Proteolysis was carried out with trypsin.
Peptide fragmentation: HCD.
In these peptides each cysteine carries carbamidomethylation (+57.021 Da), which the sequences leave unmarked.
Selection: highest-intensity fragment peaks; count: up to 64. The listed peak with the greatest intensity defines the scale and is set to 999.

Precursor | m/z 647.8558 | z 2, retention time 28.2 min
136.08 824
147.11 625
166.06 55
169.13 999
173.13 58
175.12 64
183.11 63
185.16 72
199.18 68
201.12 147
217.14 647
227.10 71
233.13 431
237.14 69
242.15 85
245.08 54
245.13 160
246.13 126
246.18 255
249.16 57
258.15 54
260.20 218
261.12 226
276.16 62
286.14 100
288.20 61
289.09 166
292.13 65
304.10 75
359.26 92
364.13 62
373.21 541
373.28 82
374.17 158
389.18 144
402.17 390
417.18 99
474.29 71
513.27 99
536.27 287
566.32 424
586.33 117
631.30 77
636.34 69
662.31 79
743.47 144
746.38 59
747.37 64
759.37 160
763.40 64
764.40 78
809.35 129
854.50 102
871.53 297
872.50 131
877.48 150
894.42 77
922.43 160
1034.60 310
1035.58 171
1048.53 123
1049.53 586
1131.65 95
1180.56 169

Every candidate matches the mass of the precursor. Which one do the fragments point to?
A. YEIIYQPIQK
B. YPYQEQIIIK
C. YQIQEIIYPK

Candidate B. For the b and y ions, the match counts are 3 for A, 11 for B and 5 for C.

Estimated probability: 99%
Peak assignments: 147.11 is y1 +K; 260.20 is y2 +I; 373.28 is y3 +I; 743.47 is y6 +EQI; 871.53 is y7 +Q; 1034.60 is y8 +Y; 1131.65 is y9 +P; 566.32 is y9++; 261.12 is b2 +YP; 809.35 is b6; 922.43 is b7 +I; 854.50 is y7-NH3; 233.13 is a2; 389.18 is internal PYQ; 759.37 is internal PYQEQI; 136.08 is immonium Y